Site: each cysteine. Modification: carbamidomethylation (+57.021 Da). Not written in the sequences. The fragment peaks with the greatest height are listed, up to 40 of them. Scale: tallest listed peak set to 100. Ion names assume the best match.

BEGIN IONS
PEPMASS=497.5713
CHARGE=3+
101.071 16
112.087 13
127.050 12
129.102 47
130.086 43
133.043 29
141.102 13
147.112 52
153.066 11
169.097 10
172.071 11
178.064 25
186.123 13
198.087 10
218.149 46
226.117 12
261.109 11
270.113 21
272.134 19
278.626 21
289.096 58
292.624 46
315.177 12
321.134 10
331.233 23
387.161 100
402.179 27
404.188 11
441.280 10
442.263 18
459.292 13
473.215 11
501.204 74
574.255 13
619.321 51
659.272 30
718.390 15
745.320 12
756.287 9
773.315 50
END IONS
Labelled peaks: y(1) +K (147.112) | y(2) +A (218.149) | y(3) +L (331.233) | y(4) +Q (459.292) | y(5) +C (619.321) | y(6) +V (718.390) | b(2) +RD (272.134) | b(3) +D (387.161) | b(4) +N (501.204) | b(6) +TG (659.272) | b(7) +N (773.315) | y(1)-H2O (129.102) | y(1)-NH3 (130.086) | y(4)-H2O (441.280) | y(4)-NH3 (442.263) | b(5)-H2O(2+) (292.624) | b(6)-H2O(2+) (321.134) | b(7)-NH3 (756.287) | a(7) (745.320) | int. GN (172.071) | int. CQ (289.096) | int. CQL (402.179) | int. CQLA (473.215) | Imm-Q (101.071) | Imm-R-NH3 (112.087) | Imm-C(cam) (133.043)
Best hit: RDDNTGNVCQLAK
Chance of being right: 99%
Also possible: none found
PTMs: only the fixed ones | Monoisotopic mass: 1489.6943 Da | Error: -1.5 ppm | Explained intensity: 81% | Bonds covered: 10 of 12 | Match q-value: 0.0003 | Order not fixed by the main ion series: R1-D2, T5-G6

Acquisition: Sample origin: Rattus norvegicus. Experimental condition: method: nanoLC-MS/MS, data-dependent acquisition, label-free. Enzyme used for proteolysis: trypsin.